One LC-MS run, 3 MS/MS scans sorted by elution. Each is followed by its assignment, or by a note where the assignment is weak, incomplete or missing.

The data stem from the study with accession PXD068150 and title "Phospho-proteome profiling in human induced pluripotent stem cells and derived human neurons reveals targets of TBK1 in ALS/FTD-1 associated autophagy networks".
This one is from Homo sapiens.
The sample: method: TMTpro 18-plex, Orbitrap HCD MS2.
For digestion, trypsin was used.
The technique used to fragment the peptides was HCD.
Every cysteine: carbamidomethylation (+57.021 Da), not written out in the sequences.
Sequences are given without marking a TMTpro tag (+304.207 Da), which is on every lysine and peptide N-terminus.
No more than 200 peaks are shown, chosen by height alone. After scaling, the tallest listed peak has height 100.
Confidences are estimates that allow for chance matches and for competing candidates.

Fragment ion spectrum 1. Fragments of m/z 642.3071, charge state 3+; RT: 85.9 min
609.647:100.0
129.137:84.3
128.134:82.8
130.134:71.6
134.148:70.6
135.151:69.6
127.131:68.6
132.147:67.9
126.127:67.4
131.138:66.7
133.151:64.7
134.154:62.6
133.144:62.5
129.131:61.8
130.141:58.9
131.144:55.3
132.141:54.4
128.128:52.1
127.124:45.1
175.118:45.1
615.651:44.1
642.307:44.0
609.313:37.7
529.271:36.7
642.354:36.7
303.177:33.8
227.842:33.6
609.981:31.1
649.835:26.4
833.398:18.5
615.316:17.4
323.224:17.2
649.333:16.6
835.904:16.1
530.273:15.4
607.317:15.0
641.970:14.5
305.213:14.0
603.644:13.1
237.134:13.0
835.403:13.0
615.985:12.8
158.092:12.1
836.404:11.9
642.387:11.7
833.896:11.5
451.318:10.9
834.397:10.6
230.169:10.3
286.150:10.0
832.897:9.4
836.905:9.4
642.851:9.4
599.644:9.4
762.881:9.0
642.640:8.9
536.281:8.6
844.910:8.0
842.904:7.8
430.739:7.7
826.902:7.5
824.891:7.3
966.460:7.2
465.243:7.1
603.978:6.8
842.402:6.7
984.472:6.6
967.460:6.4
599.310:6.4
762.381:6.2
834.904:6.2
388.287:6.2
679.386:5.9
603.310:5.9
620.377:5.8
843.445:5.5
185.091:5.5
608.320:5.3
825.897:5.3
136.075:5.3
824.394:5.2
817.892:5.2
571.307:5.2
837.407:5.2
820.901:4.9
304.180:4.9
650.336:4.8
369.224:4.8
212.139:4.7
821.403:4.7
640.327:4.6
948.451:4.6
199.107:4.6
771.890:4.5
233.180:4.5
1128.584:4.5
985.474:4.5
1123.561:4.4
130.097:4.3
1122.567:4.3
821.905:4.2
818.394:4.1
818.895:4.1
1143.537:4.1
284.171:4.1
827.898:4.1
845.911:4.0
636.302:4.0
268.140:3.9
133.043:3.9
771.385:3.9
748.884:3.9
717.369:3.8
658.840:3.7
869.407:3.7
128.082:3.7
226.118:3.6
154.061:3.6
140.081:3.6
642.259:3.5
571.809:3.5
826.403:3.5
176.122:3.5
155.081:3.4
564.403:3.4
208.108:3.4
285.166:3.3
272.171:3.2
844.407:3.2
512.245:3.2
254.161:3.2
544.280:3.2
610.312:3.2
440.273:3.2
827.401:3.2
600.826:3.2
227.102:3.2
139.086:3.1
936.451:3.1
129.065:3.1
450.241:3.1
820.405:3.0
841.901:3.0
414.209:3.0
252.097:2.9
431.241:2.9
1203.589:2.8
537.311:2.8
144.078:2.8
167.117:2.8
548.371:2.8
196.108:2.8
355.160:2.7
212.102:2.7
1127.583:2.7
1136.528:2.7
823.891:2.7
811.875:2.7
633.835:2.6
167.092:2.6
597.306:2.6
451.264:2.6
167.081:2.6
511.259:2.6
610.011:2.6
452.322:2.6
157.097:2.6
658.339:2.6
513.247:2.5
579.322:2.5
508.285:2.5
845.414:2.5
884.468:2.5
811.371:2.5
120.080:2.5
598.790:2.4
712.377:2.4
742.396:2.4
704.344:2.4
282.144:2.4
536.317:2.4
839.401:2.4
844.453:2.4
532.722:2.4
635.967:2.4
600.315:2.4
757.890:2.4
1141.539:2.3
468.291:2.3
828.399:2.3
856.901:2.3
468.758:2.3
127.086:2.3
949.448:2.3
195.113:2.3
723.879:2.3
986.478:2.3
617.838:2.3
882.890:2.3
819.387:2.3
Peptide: CAAPRPPSSS(ph)PEQR selected as M+1 - probable, 90% / CAAPRPPSS(ph)SPEQR selected as M+1 - outside chance, 10%
The peaks do not settle the modification site.
Assigned peaks under the best match: 126.127 reporter, 127.124 reporter, 127.131 reporter, 128.128 reporter, 128.134 reporter, 129.131 reporter, 129.137 reporter, 130.134 reporter, 130.141 reporter, 131.138 reporter, 131.144 reporter, 132.141 reporter, 132.147 reporter, 133.043 imm C(cam), 133.144 reporter, 133.151 reporter, 134.148 reporter, 134.154 reporter, 135.151 reporter, 158.092 y1-NH3, 175.118 y1, 176.122 y1 13C, 282.144 PPS internal, 285.166 y2-H2O, 286.150 y2-NH3, 303.177 y2, 304.180 y2 13C, 305.213 intact tag, 355.160 PEQ internal, 414.209 y3-H2O, 430.739 b5²⁺, 431.241 b5²⁺ 13C, 465.243 b1, 508.285 a2, 511.259 y4-H2O, 512.245 y4-NH3, 513.247 y4-NH3 13C, 529.271 y4, 530.273 y4 13C, 532.722 y9²⁺, 536.281 b2, 571.307 b8²⁺, 571.809 b8²⁺ 13C, 579.322 a3, 607.317 b3, 608.320 b3 13C, 609.313 precursor-H3PO4³⁺, 609.647 precursor-H3PO4³⁺ 13C, 609.981 precursor-H3PO4³⁺ 13C2, 610.312 precursor-H3PO4³⁺ 13C3, 635.967 precursor-H2O³⁺, 636.302 precursor-NH3³⁺, 641.970 precursor³⁺, 642.307 precursor³⁺ 13C, 642.640 precursor³⁺ 13C2, 649.333 b10-H3PO4²⁺, 649.835 b10-H3PO4²⁺ 13C, 650.336 b10-H3PO4²⁺ 13C2, 762.381 b12-H3PO4²⁺, 762.881 b12-H3PO4²⁺ 13C, 811.371 b12²⁺, 811.875 b12²⁺ 13C, 843.445 b5-NH3, 844.453 b5-NH3 13C, 869.407 y8-H3PO4, 966.460 y9-H3PO4, 967.460 y9-H3PO4 13C, 1122.567 y10-H3PO4, 1123.561 y10-H3PO4 13C

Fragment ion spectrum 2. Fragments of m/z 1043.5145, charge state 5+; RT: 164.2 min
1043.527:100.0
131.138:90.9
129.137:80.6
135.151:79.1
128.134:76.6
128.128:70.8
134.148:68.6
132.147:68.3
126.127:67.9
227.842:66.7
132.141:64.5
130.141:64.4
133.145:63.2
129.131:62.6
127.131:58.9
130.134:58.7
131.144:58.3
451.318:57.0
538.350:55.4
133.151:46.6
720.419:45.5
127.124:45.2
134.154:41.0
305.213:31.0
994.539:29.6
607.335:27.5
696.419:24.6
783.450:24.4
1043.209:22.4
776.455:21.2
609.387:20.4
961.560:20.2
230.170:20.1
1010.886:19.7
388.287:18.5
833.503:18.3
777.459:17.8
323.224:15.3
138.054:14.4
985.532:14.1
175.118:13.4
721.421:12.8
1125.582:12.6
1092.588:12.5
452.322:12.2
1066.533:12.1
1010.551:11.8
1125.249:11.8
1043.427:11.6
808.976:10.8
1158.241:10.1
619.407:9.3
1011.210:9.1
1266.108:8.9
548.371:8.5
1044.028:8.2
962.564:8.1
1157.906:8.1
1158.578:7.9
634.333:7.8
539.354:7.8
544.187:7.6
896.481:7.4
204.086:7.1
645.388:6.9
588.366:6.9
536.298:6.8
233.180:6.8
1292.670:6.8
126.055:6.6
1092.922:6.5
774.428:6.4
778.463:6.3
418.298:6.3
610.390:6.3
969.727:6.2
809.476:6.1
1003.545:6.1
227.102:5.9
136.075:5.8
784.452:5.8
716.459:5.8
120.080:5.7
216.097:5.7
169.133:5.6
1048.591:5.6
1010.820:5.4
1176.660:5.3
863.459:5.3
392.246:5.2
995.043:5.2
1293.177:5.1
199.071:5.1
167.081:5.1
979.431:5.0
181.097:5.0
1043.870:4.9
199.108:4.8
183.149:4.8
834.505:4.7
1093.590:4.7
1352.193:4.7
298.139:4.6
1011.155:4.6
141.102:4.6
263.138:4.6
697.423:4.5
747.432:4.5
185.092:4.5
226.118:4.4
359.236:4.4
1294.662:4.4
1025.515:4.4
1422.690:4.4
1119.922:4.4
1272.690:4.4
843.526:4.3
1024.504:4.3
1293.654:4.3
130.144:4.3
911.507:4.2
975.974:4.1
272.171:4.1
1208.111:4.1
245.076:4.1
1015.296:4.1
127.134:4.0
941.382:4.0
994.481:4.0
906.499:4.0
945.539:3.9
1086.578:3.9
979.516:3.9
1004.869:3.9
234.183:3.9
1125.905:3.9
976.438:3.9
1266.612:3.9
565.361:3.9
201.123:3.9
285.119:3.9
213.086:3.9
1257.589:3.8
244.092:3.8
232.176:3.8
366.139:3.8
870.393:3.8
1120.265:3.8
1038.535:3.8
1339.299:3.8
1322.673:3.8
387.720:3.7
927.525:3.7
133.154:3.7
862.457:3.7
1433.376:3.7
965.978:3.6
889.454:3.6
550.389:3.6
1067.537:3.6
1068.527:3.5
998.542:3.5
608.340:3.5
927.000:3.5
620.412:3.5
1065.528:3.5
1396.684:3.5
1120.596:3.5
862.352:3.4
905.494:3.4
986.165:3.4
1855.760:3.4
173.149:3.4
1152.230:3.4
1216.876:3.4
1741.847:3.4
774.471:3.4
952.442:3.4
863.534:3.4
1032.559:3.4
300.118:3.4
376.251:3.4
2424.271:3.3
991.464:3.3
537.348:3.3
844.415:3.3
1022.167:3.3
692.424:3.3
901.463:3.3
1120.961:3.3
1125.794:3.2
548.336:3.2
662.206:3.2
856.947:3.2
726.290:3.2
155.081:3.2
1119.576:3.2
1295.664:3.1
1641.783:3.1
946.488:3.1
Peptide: SGSALLQSQS(ph)S(ph)TEDPKDEPAELKPDSEDLSSQSSASK selected as M+1 - outside chance, 30% / SGSALLQSQSS(ph)T(ph)EDPKDEPAELKPDSEDLSSQSSASK selected as M+1 - outside chance, 15% / SGSALLQSQS(ph)ST(ph)EDPKDEPAELKPDSEDLSSQSSASK selected as M+1 - outside chance, 15%
The peaks do not settle the modification site.
Assigned peaks under the best match: 126.127 reporter, 127.124 reporter, 127.131 reporter, 127.134 reporter, 128.128 reporter, 128.134 reporter, 129.131 reporter, 129.137 reporter, 130.134 reporter, 130.141 reporter, 130.144 reporter, 131.138 reporter, 131.144 reporter, 132.141 reporter, 132.147 reporter, 133.145 reporter, 133.151 reporter, 133.154 reporter, 134.148 reporter, 134.154 reporter, 135.151 reporter, 216.097 GSA internal, 298.139 EPA internal, 300.118 PDS internal, 305.213 intact tag, 392.246 b1, 451.318 y1, 452.322 y1 13C, 536.298 b3, 538.350 y2, 539.354 y2 13C, 544.187 PDSED internal, 607.335 b4, 608.340 b4 13C, 609.387 y3, 610.390 y3 13C, 645.388 DPK internal, 692.424 a5, 696.419 y4, 697.423 y4 13C, 720.419 b5, 721.421 b5 13C, 774.428 EDPK internal, 783.450 y5, 784.452 y5 13C, 833.503 b6, 834.505 b6 13C, 843.526 PAELK internal, 911.507 y6, 961.560 b7, 962.564 b7 13C, 998.542 y7, 1048.591 b8, 1157.906 b23³⁺, 1158.241 b23³⁺ 13C, 1158.578 b23³⁺ 13C2, 1176.660 b9, 1266.108 b18-H3PO4²⁺, 1266.612 b18-H3PO4²⁺ 13C, 1292.670 y19²⁺, 1293.177 y19²⁺ 13C, 1741.847 y14, 1855.760 b14

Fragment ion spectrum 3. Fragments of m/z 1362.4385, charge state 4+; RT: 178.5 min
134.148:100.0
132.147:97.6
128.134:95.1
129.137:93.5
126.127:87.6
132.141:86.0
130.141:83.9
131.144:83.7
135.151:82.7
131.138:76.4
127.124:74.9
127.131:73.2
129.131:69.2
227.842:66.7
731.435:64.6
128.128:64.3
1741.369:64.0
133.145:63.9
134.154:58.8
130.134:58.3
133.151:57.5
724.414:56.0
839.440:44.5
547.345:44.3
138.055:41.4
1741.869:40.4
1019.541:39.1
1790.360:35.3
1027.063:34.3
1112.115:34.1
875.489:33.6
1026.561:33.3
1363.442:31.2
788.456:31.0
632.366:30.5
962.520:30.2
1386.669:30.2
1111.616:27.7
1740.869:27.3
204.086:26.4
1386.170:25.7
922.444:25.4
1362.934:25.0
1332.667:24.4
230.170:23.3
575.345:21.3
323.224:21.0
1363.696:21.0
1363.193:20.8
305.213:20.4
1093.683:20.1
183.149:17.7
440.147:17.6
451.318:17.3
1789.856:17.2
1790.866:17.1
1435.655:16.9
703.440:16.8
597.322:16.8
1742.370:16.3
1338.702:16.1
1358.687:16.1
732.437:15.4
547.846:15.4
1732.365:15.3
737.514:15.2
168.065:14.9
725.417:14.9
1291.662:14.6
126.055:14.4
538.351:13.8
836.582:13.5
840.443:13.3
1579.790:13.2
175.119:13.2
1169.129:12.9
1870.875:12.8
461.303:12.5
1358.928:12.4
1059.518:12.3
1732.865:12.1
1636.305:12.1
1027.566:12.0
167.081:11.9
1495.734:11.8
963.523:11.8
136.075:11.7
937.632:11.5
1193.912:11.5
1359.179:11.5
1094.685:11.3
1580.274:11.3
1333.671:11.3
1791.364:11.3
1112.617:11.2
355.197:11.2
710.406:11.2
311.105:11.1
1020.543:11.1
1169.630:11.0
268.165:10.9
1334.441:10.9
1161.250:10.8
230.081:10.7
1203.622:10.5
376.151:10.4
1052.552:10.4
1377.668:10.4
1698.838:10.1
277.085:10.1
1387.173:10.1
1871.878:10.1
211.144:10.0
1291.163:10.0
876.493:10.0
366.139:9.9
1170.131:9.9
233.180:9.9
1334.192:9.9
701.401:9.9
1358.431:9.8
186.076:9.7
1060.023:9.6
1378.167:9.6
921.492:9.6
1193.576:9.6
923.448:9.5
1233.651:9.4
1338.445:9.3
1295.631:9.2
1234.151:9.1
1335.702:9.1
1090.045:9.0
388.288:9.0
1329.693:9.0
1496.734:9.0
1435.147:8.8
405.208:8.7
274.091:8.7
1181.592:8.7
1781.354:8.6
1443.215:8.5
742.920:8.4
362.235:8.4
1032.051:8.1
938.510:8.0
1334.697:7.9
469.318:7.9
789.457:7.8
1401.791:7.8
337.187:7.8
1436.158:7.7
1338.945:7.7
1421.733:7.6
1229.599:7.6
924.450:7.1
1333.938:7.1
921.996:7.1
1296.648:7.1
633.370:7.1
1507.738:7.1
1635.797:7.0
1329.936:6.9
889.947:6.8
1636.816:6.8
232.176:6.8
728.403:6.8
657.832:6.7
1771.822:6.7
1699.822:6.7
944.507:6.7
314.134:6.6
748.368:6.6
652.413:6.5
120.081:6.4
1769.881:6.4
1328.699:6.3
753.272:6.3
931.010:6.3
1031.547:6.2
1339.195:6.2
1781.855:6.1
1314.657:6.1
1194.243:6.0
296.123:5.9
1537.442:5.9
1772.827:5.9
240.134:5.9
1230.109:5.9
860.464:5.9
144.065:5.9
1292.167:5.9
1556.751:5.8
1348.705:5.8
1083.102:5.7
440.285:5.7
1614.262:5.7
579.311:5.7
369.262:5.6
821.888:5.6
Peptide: KVTS(ph)SPITSEEESNLSNDFIDENGLPINKNENVN(deam)GESK - probable, 90%
Assigned peaks: 120.081 imm F, 126.127 reporter, 127.124 reporter, 127.131 reporter, 128.128 reporter, 128.134 reporter, 129.131 reporter, 129.137 reporter, 130.134 reporter, 130.141 reporter, 131.138 reporter, 131.144 reporter, 132.141 reporter, 132.147 reporter, 133.145 reporter, 133.151 reporter, 134.148 reporter, 134.154 reporter, 135.151 reporter, 268.165 GLP internal, 305.213 intact tag, 369.262 b1²⁺, 451.318 y1, 469.318 b3²⁺, 538.351 y2, 547.345 b5-H3PO4²⁺, 547.846 b5-H3PO4²⁺ 13C, 652.413 b7-H3PO4²⁺, 701.401 b7²⁺, 724.414 y4, 725.417 y4 13C, 737.514 b1, 742.920 b8-H2O²⁺, 836.582 b2, 839.440 y5, 840.443 y5 13C, 875.489 b11-H3PO4²⁺, 921.492 y11²⁺, 921.996 y11²⁺ 13C, 937.632 b3, 938.510 y6, 1026.561 y13²⁺, 1027.063 y13²⁺ 13C, 1027.566 y13²⁺ 13C2, 1052.552 y7, 1083.102 y14²⁺, 1093.683 b5-H3PO4, 1094.685 b5-H3PO4 13C, 1111.616 y15²⁺, 1112.115 y15²⁺ 13C, 1112.617 y15²⁺ 13C2, 1181.592 y8, 1295.631 y9, 1338.702 y19-NH3²⁺, 1339.195 y19-NH3²⁺ 13C, 1377.668 b19²⁺, 1378.167 b19²⁺ 13C, 1401.791 b7